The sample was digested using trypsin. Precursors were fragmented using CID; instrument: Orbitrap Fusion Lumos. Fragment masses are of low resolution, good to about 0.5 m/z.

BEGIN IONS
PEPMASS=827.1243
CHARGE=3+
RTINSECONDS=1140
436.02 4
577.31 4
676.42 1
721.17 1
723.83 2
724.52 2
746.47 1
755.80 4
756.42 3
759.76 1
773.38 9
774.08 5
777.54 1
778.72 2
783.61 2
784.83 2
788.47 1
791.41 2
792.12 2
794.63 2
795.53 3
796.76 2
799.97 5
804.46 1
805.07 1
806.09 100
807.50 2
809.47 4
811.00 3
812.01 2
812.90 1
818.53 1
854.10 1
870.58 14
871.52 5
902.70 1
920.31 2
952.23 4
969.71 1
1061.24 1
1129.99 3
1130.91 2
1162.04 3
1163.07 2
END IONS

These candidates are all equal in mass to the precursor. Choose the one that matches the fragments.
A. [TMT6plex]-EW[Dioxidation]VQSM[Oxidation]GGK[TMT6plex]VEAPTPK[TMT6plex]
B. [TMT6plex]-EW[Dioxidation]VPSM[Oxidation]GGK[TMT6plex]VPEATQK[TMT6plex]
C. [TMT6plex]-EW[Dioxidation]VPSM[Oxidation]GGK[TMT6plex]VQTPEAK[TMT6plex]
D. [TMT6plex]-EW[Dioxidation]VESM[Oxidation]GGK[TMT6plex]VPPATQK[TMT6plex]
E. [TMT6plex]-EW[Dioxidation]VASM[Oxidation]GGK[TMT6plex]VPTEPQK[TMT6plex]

Answer: D

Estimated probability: 90%
Peak annotations:
| m/z | ion |
|---|---|
| 436.02 | y6^2 |
| 773.38 | y5 |
| 794.63 | y11^2 |
| 870.58 | y6 |
| 871.52 | y6 13C |
| 952.23 | y14^2 |